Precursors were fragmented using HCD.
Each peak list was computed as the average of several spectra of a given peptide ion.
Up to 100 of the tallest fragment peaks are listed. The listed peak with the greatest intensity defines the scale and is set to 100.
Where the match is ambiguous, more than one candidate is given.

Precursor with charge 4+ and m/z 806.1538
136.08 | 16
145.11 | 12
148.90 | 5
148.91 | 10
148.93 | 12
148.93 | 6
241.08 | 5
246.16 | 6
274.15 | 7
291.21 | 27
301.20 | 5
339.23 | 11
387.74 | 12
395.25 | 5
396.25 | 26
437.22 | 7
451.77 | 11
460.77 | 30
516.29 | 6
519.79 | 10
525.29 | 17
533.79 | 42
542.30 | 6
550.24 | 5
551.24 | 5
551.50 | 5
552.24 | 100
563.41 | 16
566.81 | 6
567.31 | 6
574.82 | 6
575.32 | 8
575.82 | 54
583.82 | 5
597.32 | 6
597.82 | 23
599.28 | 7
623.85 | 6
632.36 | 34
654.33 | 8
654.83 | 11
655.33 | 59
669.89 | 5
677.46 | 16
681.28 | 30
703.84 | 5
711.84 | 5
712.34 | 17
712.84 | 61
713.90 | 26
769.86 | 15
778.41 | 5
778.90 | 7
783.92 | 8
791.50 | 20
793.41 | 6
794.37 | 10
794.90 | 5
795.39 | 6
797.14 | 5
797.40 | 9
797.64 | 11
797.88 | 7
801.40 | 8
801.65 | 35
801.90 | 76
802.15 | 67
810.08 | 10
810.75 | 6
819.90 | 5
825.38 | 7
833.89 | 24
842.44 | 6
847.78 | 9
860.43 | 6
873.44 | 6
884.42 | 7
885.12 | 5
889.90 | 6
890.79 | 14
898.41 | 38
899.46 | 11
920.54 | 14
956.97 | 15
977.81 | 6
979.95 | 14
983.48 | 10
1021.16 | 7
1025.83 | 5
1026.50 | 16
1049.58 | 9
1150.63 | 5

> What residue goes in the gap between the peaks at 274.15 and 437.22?
The separation is 163.07, consistent with tyrosine (Y) at residue mass 163.06.

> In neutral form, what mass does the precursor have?
3220.586 Da = 4 × (m/z − 1.00728).

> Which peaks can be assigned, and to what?
291.21 → y(1)
563.41 → y(2)
677.46 → y(3)
339.23 → y(3)++
791.50 → y(4)
396.25 → y(4)++
920.54 → y(5)
460.77 → y(5)++
1049.58 → y(6)
525.29 → y(6)++
1150.63 → y(7)
575.82 → y(7)++
632.36 → y(8)++
713.90 → y(9)++
778.41 → y(10)++
842.44 → y(11)++
899.46 → y(12)++
956.97 → y(13)++
810.08 → y(16)+++
847.78 → y(17)+++
890.79 → y(18)+++
983.48 → y(20)+++
274.15 → b(1)
437.22 → b(2)
552.24 → b(3)
681.28 → b(4)
794.37 → b(5)
533.79 → b(6)++
597.82 → b(7)++
655.33 → b(8)++
712.84 → b(9)++
769.86 → b(10)++
833.89 → b(11)++
898.41 → b(12)++
979.95 → b(13)++
977.81 → b(20)+++
387.74 → y(4)-NH3++
451.77 → y(5)-H2O++
516.29 → y(6)-H2O++
566.81 → y(7)-H2O++
567.31 → y(7)-NH3++
623.85 → y(8)-NH3++
703.84 → b(9)-H2O++
825.38 → b(11)-NH3++
889.90 → b(12)-NH3++
246.16 → a(1)
801.65 → p-H2O++++
801.90 → p-NH3++++
136.08 → imm. Y
145.11 → intact tag
802.15 → p-NH3++++ M+1

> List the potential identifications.
[iTRAQ4plex]-EYDELK[iTRAQ4plex]QDDNQEYITEENNK[iTRAQ4plex]K[iTRAQ4plex] (firm)

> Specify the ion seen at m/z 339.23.
m/z 339.23 is identified as y(3)++, representing the last 3 residues (NKK), charge 2+.

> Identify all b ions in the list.
b1, b2, b3, b4, b5, b6, b7, b8, b9, b10, b11, b12, b13 and b20.

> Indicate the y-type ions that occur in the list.
y1, y2, y3, y4, y5, y6, y7, y8, y9, y10, y11, y12, y13, y16, y17, y18 and y20.